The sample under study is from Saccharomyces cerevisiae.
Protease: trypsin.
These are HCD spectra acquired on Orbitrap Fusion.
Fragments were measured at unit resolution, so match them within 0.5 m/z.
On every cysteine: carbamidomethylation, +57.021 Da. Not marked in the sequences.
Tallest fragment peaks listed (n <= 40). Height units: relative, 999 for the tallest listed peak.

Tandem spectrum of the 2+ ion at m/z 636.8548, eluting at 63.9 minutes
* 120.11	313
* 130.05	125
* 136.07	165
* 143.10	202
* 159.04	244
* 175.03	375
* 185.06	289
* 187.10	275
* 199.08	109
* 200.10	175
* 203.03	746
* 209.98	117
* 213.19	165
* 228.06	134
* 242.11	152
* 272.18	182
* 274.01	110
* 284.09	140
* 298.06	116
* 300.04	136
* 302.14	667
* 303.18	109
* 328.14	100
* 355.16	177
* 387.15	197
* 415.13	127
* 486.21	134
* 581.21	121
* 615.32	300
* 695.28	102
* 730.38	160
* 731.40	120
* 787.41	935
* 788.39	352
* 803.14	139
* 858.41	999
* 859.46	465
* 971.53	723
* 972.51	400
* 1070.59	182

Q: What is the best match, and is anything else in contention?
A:
- MAVLAGDFLLGR[Label:13C(6)15N(4)] - almost certain, 99%

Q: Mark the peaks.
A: 120.11 immonium F; 175.03 a2; 185.06 y1 or b2-H2O; 203.03 b2; 242.11 y2; 274.01 a3; 284.09 b3-H2O; 302.14 b3; 355.16 y3; 387.15 a4; 415.13 b4; 486.21 b5; 615.32 y5; 730.38 y6; 787.41 y7; 788.39 y7 M+1; 858.41 y8; 859.46 y8 M+1; 971.53 y9; 972.51 y9 M+1; 1070.59 y10

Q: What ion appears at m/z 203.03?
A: Identity of m/z 203.03: b2 - the first 2 residues (MA), charge 1+.

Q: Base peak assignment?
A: m/z 858.41 represents y8, namely the last 8 residues (AGDFLLGR), charge 1+.

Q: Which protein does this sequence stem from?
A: Hexaprenyl pyrophosphate synthase, mitochondrial (COQ1, P18900), residues 216 to 227.